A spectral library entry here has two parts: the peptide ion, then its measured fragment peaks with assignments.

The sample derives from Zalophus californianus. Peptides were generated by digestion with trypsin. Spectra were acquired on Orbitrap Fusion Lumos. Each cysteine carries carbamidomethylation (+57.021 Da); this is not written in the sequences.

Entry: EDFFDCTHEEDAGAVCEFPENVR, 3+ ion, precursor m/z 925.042
110.071/0.070 = imm H
120.081/0.726 = imm F
129.102/0.134
133.043/0.138 = imm C(cam)
143.118/0.059
145.061/0.120
147.113/0.073
159.092/0.053
175.119/0.168 = y1
199.072/0.093
199.108/0.124
201.124/0.079
226.119/0.058
226.155/0.105
227.066/0.081 = b2-H2O
230.078/0.071
244.093/0.121 = DAG internal
244.166/0.727
245.077/0.168 = b2
260.088/0.096
262.086/0.091
262.120/0.161
272.124/0.061
283.142/0.078
287.136/0.058
290.081/0.180
296.198/0.056
299.100/0.129
299.172/0.057 = AGAV internal
301.153/0.061
301.188/0.113
307.667/0.139 = y5²⁺
314.136/0.143
315.131/0.151 = DAGA internal
317.110/0.359
333.157/0.180
341.147/0.117 = PEN internal
354.218/0.055
355.201/0.065
370.174/0.221
371.159/0.091
388.184/0.489
388.233/0.123 = y3
392.150/0.067 = b3
398.168/0.180
412.219/0.062
416.179/0.172
419.156/0.081
429.247/0.384
437.152/0.075 = CEF internal
511.181/0.074 = HEED internal
535.254/0.088
542.332/0.427
545.239/0.091
597.304/0.124 = y5-NH3
614.327/1.000 = y5
641.400/0.154
726.378/0.074
742.448/0.319
761.397/0.645 = y6
772.263/0.085
855.534/0.123
872.427/0.074 = y7-H2O
873.437/0.105
887.288/0.121
890.440/0.413 = y7
958.332/0.067
983.586/0.080
1015.347/0.094
1033.439/0.072 = y8-NH3
1034.364/0.132 = b8-H2O
1035.354/0.058
1050.471/0.913 = y8
1052.430/0.098
1084.608/0.112
1141.662/0.209
1142.663/0.221
1149.539/0.232 = y9
1162.415/0.068
1163.424/0.088 = b9-H2O
1181.413/0.096 = b9
1220.585/0.056 = y10
1228.694/0.146
1229.699/0.160
1268.706/0.075
1271.694/0.114
1277.596/0.064 = y11
1285.715/0.438
1292.479/0.061
1310.473/0.064 = b10
1348.646/0.066 = y12
1407.476/0.106 = b11-H2O
1408.505/0.060
1418.771/0.134
1425.495/0.086 = b11
1432.784/0.341
1433.786/0.365
1535.540/0.080 = b13-H2O
1553.554/0.085 = b13
1624.586/0.113 = b14
Certainty: high, 99%

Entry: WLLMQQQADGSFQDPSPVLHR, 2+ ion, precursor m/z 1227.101
101.071/0.023 = imm Q
104.053/0.011 = imm M
130.066/0.013
146.093/0.013
159.092/0.028 = imm W
169.134/0.014
175.120/0.115 = y1
200.144/0.017
217.138/0.024 = LM-CO internal
227.177/0.018 = LL internal
239.115/0.016
240.099/0.037
245.133/0.024 = LM internal
252.147/0.018
255.150/0.045
257.126/0.055 = QQ internal
260.108/0.041 = MQ internal
272.177/0.164 = a2
283.144/0.011
295.152/0.020 = y2-NH3
300.172/0.243 = b2
312.179/0.087 = y2
315.144/0.012
367.174/0.011
368.158/0.037
368.237/0.015
373.194/0.033 = LMQ internal
385.184/0.013 = QQQ internal
388.167/0.026 = MQQ internal
408.237/0.013 = y3-NH3
411.206/0.015
413.257/0.124 = b3
425.264/0.069 = y3
426.173/0.017
428.233/0.015
431.213/0.011
439.197/0.014
446.188/0.010
456.227/0.010
501.252/0.016 = LMQQ internal
544.298/0.022 = b4
553.237/0.012
554.232/0.013
559.271/0.011
561.341/0.013
603.370/0.012
604.362/0.021 = y5-NH3
621.387/0.095 = y5
631.360/0.024 = PSPVLH internal
655.331/0.014 = b5-NH3
672.355/0.023 = b5
708.420/0.019 = y6
745.438/0.020
783.392/0.015 = b6-NH3
787.459/0.021 = y7-H2O
788.448/0.058 = y7-NH3
800.415/0.015 = b6
805.472/1.000 = y7
903.477/0.014 = y8-NH3
920.498/0.050 = y8
1021.492/0.010
1031.524/0.014 = y9-NH3
1048.558/0.027 = y9
1195.624/0.040 = y10
1282.654/0.024 = y11
1322.663/0.013 = y12-NH3
1339.679/0.134 = y12
1454.705/0.057 = y13
1525.745/0.066 = y14
1526.748/0.068 = y14 M+1
1636.782/0.027 = y15-NH3
1653.797/0.031 = y15
1654.807/0.038 = y15 M+1
1764.841/0.020 = y16-NH3
1781.850/0.023 = y16
1892.903/0.012 = y17-NH3
1910.920/0.012
Certainty: high, 99%

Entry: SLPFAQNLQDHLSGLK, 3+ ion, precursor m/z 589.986
101.071/0.212 = imm Q
110.072/0.080 = imm H
115.087/0.079
120.081/0.390 = imm F
129.103/0.354 = y1-H2O
130.066/0.082
130.087/0.143 = y1-NH3
136.076/0.173
143.118/0.354
147.113/0.277 = y1
159.092/0.147
167.082/0.298
171.114/0.236
173.129/1.000 = a2
175.120/0.288
185.093/0.090
200.104/0.103
201.124/0.207 = b2
217.135/0.588
226.156/0.101
238.120/0.228
240.135/0.169
244.167/0.177
245.130/0.287
246.129/0.099
252.136/0.080
254.151/0.146
266.152/0.451
284.161/0.079
299.173/0.140
301.189/0.136
306.149/0.076
307.142/0.886
310.178/0.095
311.174/0.118
314.148/0.085 = AQN internal
316.167/0.167 = PFA internal
329.183/0.078
337.189/0.488
360.201/0.438
383.232/0.100
404.252/0.196 = y4
406.211/0.954
411.225/0.115
436.197/0.094
444.227/0.091 = PFAQ internal
458.239/0.089
459.250/0.107
471.736/0.132
473.286/0.172
477.248/0.341
495.774/0.074
515.758/0.085
517.333/0.090 = y5
523.281/0.228 = y14³⁺
524.762/0.123
530.762/0.154
539.767/0.291
541.247/0.088
542.794/0.171
545.768/0.170
554.772/0.294
558.272/0.087 = PFAQN internal
558.949/0.095
560.317/0.195
562.613/0.090
568.618/0.275
572.324/0.094
583.297/0.081
595.340/0.102
609.805/0.115
617.337/0.432
617.821/0.077
618.825/0.088
620.267/0.174
623.311/0.085
632.310/0.146
638.307/0.123
644.839/0.078
647.313/0.671
654.394/0.160 = y6
654.826/0.087
662.357/0.276 = y12²⁺
669.324/0.145
686.361/0.083
694.418/0.096
704.370/0.744
735.888/0.153 = y13²⁺
769.422/0.196 = y7
784.418/0.126 = y14²⁺
803.439/0.081
871.393/0.082
872.447/0.080
879.468/0.082 = y8-H2O
880.482/0.240
897.479/0.258 = y8
1010.562/0.138 = y9
1124.607/0.276 = y10
1323.707/0.126 = y12
1324.692/0.088
Certainty: high, 99%